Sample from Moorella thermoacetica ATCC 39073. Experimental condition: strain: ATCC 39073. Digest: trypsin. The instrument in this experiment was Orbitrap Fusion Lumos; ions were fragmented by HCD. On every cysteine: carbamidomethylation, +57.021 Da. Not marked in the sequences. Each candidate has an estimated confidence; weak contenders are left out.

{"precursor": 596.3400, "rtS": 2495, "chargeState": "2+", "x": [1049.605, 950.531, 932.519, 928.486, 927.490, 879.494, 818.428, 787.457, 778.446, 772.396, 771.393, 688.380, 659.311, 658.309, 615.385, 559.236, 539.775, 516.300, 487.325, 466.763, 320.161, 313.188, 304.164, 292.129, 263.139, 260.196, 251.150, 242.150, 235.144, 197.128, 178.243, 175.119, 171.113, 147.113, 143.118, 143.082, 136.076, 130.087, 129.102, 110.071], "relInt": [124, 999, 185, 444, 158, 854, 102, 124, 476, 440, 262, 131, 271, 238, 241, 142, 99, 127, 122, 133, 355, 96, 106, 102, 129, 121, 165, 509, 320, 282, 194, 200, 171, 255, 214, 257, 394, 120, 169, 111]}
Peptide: AAVATYQQVLK
Probability: 99%
PTMs: none
Precursor mass error: -0.4 ppm
Bond coverage: 8 of 10
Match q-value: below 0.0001
Peak annotations: y1-H2O = 129.102; y1-NH3 = 130.087; Y immonium = 136.076; b2 = 143.082; int. AV-CO = 143.118; y1 = 147.113; int. AV = 171.113; b3 = 242.150; y2 = 260.196; int. YQ = 292.129; b4 = 313.188; y8-H2O^2 = 466.763; y4 = 487.325; y9-H2O^2 = 516.300; y5 = 615.385; y6 = 778.446; y7 = 879.494; y8-H2O = 932.519; y8 = 950.531; y9 = 1049.605